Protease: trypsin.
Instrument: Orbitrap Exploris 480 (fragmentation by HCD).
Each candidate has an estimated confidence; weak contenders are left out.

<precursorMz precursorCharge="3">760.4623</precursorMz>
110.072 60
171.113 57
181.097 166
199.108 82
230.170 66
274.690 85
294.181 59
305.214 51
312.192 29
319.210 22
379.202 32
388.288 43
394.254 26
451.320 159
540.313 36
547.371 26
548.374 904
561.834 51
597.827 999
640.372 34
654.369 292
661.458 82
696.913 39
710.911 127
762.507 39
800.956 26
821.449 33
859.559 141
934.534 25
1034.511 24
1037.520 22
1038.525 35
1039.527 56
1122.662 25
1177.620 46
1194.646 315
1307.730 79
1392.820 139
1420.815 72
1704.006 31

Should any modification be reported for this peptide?
Yes, the peptide is modified: a TMTpro tag on the N-terminus and a TMTpro tag on K14.

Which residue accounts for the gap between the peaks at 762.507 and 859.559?
A difference of 97.052 is observed; it matches proline (P), residue mass 97.053.

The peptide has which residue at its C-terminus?
It is lysine (K).

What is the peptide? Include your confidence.
(tmtpro)-FRETLQDLLPTLPK(tmtpro)
Assignment confidence: secure

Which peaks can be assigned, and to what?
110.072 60 [unknown]
171.113 57 [int PT-CO]
181.097 166 [int PT-H2O]
199.108 82 [int PT]
230.170 66 [unknown]
274.690 85 [y2 2+]
294.181 59 [int LPT-H2O]
305.214 51 [whole tag]
312.192 29 [int LPT]
319.210 22 [unknown]
379.202 32 [unknown]
388.288 43 [unknown]
394.254 26 [unknown]
451.320 159 [y1]
540.313 36 [b6 2+]
547.371 26 [unknown]
548.374 904 [y2]
561.834 51 [unknown]
597.827 999 [b7 2+]
640.372 34 [unknown]
654.369 292 [b8 2+]
661.458 82 [y3]
696.913 39 [unknown]
710.911 127 [b9 2+]
762.507 39 [y4]
800.956 26 [b11-H2O 2+]
821.449 33 [b4-NH3]
859.559 141 [y5]
934.534 25 [b5-NH3]
1034.511 24 [unknown]
1037.520 22 [unknown]
1038.525 35 [unknown]
1039.527 56 [unknown]
1122.662 25 [unknown]
1177.620 46 [b7-NH3]
1194.646 315 [b7]
1307.730 79 [b8]
1392.820 139 [a9]
1420.815 72 [b9]
1704.006 31 [unknown]